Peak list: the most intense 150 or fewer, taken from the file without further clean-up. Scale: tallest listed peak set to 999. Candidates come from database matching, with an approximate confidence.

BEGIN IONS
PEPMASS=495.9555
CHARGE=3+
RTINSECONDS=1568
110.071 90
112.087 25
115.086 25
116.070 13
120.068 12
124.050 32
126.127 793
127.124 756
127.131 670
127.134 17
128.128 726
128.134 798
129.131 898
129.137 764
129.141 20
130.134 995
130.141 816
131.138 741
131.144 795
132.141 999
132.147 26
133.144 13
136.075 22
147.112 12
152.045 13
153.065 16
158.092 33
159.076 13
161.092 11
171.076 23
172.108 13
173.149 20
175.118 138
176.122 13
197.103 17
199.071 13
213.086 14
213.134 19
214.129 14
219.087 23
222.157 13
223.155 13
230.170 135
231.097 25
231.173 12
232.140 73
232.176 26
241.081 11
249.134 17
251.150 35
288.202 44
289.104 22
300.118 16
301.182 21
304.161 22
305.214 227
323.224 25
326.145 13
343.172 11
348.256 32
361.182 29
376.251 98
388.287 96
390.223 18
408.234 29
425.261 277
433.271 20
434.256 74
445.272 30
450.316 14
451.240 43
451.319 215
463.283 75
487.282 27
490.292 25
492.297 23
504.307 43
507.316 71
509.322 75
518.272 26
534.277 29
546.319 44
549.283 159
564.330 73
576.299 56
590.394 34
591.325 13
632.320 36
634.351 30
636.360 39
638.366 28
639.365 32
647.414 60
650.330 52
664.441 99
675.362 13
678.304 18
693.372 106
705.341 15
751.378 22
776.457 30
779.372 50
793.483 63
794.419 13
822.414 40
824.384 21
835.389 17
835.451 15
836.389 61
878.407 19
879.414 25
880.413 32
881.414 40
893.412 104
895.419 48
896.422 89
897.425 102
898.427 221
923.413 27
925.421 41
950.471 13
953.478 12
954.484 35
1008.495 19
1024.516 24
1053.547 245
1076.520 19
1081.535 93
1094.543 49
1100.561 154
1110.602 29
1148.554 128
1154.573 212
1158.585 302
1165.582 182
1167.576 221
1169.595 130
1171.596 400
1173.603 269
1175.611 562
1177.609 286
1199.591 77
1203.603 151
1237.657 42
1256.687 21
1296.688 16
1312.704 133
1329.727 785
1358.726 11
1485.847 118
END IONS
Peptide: (+304.21)-ASTEEGRK(+304.21)
Confidence: probable, 90%
Modifications: a TMTpro tag on the N-terminus and a TMTpro tag on K8
Theoretical neutral mass: 1484.8444 Da
Error: +0.2 ppm
Source protein: Small ribosomal subunit protein mS29 (Dap3, Q9ER88)
Species: Mus musculus
Measured neutral mass: 1484.845 Da
Residues the ladder does not order: G6-R7
Fragment matches: 112.087 -> Imm-R-NH3; 126.127 -> reporter ion; 127.124 -> reporter ion; 127.131 -> reporter ion; 127.134 -> reporter ion; 128.128 -> reporter ion; 128.134 -> reporter ion; 129.131 -> reporter ion; 129.137 -> reporter ion; 129.141 -> reporter ion; 130.134 -> reporter ion; 130.141 -> reporter ion; 131.138 -> reporter ion; 131.144 -> reporter ion; 132.141 -> reporter ion; 132.147 -> reporter ion; 133.144 -> reporter ion; 305.214 -> intact tag; 348.256 -> a1; 376.251 -> b1; 445.272 -> b2-H2O; 451.319 -> y1; 463.283 -> b2; 518.272 -> b7++; 546.319 -> b3-H2O; 564.330 -> b3; 590.394 -> y2-NH3; 647.414 -> y3-NH3; 664.441 -> y3; 675.362 -> b4-H2O; 693.372 -> b4; 776.457 -> y4-NH3; 793.483 -> y4; 794.419 -> a5; 822.414 -> b5; 1110.602 -> y7; 1485.847 -> prec

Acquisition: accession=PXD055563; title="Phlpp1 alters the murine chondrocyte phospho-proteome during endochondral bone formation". The sample is from Mus musculus. Sample details: material: chondrocytes; extract: total protein (unenriched); fraction: 11. The protein sample was treated with trypsin for digestion. Acquired on Orbitrap Fusion Lumos.